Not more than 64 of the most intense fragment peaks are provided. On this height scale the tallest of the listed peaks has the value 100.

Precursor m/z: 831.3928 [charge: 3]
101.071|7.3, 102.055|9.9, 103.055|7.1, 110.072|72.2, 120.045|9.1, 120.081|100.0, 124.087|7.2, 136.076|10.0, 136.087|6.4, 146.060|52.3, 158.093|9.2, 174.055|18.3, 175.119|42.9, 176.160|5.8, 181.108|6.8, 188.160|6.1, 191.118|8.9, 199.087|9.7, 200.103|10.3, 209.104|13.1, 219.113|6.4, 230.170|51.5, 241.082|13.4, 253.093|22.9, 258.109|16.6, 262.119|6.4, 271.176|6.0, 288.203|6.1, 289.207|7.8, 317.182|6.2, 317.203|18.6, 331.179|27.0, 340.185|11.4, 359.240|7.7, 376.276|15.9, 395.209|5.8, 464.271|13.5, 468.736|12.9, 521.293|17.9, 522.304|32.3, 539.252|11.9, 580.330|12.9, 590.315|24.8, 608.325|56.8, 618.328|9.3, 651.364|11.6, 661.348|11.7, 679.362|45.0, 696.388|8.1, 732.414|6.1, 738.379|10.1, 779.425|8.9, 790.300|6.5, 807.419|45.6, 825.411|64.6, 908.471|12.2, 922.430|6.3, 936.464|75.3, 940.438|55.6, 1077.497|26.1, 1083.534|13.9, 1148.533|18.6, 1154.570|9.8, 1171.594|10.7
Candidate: [TMT6plex]-SFGSAQEFAW[Trp->Kynurenin]AHDSSEYAIR
Reliability: 90%
Formula: C108[13C]4H159N28[15N]O36; Theoretical neutral mass: 2491.1607 Da; Cleavages seen: 18 of 19; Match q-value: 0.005; Source protein: Coatomer subunit beta' (Copb2, O55029); Location: 387-406; Organism: Mus musculus; Precursor neutral mass: 2491.157 Da; Order not fixed by the main ion series: S15-E16
Peak annotations:
m/z 101.071: immonium Q
m/z 102.055: immonium E
m/z 110.072: immonium H
m/z 120.081: immonium F
m/z 136.076: immonium Y
m/z 158.093: y1-NH3
m/z 175.119: y1
m/z 181.108: int. AH-CO
m/z 191.118: int. FA-CO
m/z 200.103: int. AQ
m/z 209.104: int. AH
m/z 219.113: int. FA
m/z 230.170: whole tag
m/z 253.093: int. HD
m/z 258.109: int. QE
m/z 262.119: int. AW[Trp->Kynurenin]
m/z 271.176: y2-NH3
m/z 288.203: y2
m/z 289.207: a1
m/z 317.203: b1
m/z 359.240: y3
m/z 464.271: b2
m/z 521.293: b3
m/z 522.304: y4
m/z 539.252: y9 2+
m/z 580.330: a4
m/z 590.315: b4-H2O
m/z 608.325: b4
m/z 651.364: a5
m/z 661.348: b5-H2O
m/z 679.362: b5
m/z 738.379: y6
m/z 779.425: a6
m/z 807.419: b6
m/z 825.411: y7
m/z 908.471: a7
m/z 922.430: y8-H2O
m/z 936.464: b7
m/z 940.438: y8
m/z 1077.497: y9
m/z 1083.534: b8
m/z 1148.533: y10
m/z 1154.570: b9

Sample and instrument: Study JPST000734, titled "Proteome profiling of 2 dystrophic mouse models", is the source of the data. Source species: Mus musculus. Proteins were proteolysed with trypsin. Mass spectrometer Q Exactive, fragmentation HCD.